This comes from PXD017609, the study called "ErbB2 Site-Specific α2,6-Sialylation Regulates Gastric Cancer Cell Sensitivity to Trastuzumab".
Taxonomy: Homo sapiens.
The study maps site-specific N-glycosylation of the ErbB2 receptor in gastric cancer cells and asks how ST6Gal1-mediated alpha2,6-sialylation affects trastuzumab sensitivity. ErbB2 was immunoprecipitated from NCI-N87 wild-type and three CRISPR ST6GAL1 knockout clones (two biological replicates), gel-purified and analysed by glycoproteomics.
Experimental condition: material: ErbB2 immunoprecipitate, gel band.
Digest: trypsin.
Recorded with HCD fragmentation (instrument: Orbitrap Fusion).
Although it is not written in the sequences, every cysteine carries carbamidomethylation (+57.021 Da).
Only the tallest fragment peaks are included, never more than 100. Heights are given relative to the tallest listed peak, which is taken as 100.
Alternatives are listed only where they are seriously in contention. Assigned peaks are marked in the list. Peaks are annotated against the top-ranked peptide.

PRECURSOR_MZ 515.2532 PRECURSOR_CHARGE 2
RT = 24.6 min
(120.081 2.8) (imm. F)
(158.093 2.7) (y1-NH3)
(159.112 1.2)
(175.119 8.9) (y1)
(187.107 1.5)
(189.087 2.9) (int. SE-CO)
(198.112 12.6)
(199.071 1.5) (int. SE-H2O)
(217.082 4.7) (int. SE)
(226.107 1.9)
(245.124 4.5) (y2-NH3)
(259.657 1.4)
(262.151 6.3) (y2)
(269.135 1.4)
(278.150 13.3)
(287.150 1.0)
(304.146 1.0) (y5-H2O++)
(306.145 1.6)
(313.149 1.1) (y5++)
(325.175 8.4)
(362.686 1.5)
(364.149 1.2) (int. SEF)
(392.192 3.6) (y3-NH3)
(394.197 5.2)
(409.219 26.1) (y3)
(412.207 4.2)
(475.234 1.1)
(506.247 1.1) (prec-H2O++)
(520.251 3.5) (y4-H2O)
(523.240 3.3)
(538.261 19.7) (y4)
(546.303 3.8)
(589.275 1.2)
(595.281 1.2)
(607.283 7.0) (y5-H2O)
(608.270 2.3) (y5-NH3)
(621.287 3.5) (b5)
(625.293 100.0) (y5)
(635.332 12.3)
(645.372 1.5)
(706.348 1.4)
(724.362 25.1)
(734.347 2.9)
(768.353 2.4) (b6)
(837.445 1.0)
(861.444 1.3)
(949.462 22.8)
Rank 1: YQISEFSR (tentative); or YQSIEFSR (speculative)
These differ by one swap of neighbours.